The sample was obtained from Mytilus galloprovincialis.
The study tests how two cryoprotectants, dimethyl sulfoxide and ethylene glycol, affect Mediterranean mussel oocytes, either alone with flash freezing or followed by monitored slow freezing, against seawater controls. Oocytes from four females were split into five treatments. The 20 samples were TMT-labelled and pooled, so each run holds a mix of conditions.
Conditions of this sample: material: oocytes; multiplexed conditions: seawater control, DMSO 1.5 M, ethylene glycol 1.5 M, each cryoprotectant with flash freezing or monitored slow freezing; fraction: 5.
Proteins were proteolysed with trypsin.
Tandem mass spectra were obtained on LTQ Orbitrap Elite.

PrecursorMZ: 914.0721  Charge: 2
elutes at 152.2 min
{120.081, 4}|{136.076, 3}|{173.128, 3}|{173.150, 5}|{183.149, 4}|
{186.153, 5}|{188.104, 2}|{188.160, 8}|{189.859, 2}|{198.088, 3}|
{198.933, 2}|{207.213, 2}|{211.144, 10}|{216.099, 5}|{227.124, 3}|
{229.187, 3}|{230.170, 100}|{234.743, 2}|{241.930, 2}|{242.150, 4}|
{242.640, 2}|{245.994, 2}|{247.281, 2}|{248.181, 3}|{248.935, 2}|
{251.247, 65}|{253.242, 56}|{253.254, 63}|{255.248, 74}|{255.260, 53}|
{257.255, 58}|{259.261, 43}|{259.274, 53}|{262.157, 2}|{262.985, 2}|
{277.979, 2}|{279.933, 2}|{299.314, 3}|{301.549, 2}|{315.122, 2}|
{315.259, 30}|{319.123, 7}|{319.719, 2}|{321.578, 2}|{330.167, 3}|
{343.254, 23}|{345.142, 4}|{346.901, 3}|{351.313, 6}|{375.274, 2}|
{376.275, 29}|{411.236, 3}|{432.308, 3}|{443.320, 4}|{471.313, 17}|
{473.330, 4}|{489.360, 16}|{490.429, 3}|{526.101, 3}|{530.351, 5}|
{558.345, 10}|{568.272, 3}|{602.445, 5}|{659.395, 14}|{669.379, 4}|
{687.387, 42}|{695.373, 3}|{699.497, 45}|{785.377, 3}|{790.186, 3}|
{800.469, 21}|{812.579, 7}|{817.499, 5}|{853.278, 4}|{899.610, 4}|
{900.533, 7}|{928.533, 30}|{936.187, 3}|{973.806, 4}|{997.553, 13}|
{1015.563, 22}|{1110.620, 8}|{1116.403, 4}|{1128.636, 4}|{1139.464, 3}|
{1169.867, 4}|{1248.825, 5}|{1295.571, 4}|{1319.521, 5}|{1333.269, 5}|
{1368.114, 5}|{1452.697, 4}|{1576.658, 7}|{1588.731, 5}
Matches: {"(+229.16)-IQSEIQSLPLIK(+229.16)": "confident, 99%"}
Mods: a TMT 6/10/11-plex tag on the N-terminus and a TMT 6/10/11-plex tag on K12; Precursor error: +0.7 ppm; Matched intensity: 40%; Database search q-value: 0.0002; Taxon: Mytilus galloprovincialis; Measured neutral mass: 1826.130 Da
Assigned peaks: y1 at 376.28; y2 at 489.36; y3 at 602.45; y4 at 699.50; y5 at 812.58; y6 at 899.61; b1 at 343.25; b2 at 471.31; b3 at 558.35; b4 at 687.39; b5 at 800.47; b6 at 928.53; b7 at 1015.56; b8 at 1128.64; b4-18 at 669.38; b7-18 at 997.55; a1 at 315.26; a2 at 443.32; a3 at 530.35; a4 at 659.40; a6 at 900.53; int SEI at 330.17; int QSE at 345.14; whole tag at 230.17